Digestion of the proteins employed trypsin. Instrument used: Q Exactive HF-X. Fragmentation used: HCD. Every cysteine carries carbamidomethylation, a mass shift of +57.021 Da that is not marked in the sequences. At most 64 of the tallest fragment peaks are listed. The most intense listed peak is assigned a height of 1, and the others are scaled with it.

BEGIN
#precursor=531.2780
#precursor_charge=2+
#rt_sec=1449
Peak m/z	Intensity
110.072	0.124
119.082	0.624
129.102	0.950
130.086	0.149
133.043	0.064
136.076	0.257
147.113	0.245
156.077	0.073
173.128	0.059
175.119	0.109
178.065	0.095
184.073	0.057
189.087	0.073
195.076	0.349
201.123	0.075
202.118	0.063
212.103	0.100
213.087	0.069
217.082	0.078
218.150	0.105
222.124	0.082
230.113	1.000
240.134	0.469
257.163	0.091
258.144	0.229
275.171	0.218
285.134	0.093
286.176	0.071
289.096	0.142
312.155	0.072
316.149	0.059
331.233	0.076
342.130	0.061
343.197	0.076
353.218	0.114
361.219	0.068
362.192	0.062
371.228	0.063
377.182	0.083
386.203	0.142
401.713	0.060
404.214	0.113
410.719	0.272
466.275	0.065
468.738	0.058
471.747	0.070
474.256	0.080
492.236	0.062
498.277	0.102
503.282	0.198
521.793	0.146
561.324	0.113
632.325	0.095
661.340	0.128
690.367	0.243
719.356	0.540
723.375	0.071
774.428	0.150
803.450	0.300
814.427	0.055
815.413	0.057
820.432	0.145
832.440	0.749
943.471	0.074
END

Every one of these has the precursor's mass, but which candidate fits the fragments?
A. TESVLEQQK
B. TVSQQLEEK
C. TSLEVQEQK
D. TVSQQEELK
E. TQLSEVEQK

TQLSEVEQK, option E. Matched b and y ion counts: 2 for A, 2 for B, 4 for C, 2 for D and 9 for E.

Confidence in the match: 0.99
Identified fragments: y1-H2O = 129.10, y1-NH3 = 130.09, y1 = 147.11, a2 = 202.12, b2-H2O = 212.10, b2-NH3 = 213.09, b2 = 230.11, y2-H2O = 257.16, y2-NH3 = 258.14, y2 = 275.17, internal-SEV = 316.15, b3 = 343.20, y3-H2O = 386.20, y3 = 404.21, y8-H2O^2 = 471.75, y4 = 503.28, y5 = 632.33, y6 = 719.36, y7-H2O = 814.43, y7-NH3 = 815.41, y7 = 832.44, y8-NH3 = 943.47
Another precursor seems to contribute: EKIETELAK [z=2] - y2 = 218.15, y3 = 331.23, b3 = 371.23, y5 = 561.32, y6 = 690.37, y7 = 803.45